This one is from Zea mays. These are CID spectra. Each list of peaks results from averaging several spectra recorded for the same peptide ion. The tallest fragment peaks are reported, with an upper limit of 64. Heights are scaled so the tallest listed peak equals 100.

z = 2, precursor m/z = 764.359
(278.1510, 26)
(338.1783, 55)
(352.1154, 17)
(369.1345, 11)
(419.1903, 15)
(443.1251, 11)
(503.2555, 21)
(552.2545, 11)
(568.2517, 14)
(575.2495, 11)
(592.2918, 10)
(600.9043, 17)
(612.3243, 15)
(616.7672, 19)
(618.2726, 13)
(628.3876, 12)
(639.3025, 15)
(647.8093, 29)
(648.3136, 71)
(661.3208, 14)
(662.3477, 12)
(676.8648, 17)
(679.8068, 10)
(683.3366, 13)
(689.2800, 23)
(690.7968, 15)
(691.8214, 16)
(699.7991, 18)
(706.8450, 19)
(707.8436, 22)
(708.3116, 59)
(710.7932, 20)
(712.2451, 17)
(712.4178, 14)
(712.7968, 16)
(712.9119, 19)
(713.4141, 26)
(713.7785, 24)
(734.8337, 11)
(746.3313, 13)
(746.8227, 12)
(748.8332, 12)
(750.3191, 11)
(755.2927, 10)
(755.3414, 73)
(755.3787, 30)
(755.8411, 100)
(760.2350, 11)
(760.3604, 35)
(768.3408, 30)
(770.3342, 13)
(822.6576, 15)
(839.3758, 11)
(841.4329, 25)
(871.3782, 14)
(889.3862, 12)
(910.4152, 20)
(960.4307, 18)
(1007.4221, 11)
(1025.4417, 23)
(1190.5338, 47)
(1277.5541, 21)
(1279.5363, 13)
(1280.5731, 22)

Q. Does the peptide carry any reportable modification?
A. No.

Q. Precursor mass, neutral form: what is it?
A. Applying (m/z − 1.00728) × 2 yields 1526.703 Da.

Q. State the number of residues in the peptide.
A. Residue count: 15.

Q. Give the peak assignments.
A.
278.1510: y(2) +MK
503.2555: y(5) +GPA
618.2726: y(6) +D
760.3604: y(8) +AA
889.3862: y(9) +E
960.4307: y(10) +A
1190.5338: y(12) +TE
1277.5541: y(13) +S
338.1783: b(3) +LHS
568.2517: b(5) +TE
639.3025: b(6) +A
768.3408: b(7) +E
839.3758: b(8) +A
910.4152: b(9) +A
1025.4417: b(10) +D
871.3782: y(9)-H2O
750.3191: b(7)-H2O
1007.4221: b(10)-H2O
616.7672: b(13)-H2O 2+
755.3414: parent-H2O 2+
755.8411: parent-NH3 2+

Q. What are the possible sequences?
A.
- LHSTEAEAADGPAMK, probability 99%

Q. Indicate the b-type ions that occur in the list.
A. b3, b5, b6, b7, b8, b9 and b10.

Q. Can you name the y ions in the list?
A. y2, y5, y6, y8, y9, y10, y12 and y13.